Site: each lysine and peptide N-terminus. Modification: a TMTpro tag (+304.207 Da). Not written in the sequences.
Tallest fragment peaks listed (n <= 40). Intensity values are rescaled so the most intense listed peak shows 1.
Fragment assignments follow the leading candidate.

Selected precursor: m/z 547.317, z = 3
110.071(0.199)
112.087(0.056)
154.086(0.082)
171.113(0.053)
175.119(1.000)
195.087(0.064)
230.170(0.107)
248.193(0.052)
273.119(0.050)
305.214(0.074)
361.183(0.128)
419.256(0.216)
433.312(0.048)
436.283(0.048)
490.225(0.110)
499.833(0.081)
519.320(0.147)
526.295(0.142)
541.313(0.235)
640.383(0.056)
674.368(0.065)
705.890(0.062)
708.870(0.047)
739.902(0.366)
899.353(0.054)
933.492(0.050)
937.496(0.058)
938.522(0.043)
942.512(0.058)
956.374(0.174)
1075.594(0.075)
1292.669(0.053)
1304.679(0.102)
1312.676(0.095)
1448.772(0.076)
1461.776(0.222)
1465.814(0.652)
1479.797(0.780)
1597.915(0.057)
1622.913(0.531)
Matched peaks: y1 175.12, y3 361.18, y4 490.23, b5(2+) 640.38, b7 1465.81, y2-17 273.12, p-18(3+) 541.31, imm. R-17 112.09, intact tag 305.21
Hits:
1. RKQEEADR (prob. 90%)
Chemical formula: C56[13C]14H120N18[15N]4O22; Calculated mass: 1638.9299 Da; Share of listed intensity explained: 36%; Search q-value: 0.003; Protein: Caldesmon 1 (Cald1, E9QA15); Taxon: Mus musculus

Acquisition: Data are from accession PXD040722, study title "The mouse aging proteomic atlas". Organism of origin: Mus musculus. The sample: strain: C57BL/6J; genotype: wild type; mixed in run: ages 6, 15, 24 and 30 months. The peptides come from proteins digested with trypsin. Data were collected on Orbitrap Fusion Lumos.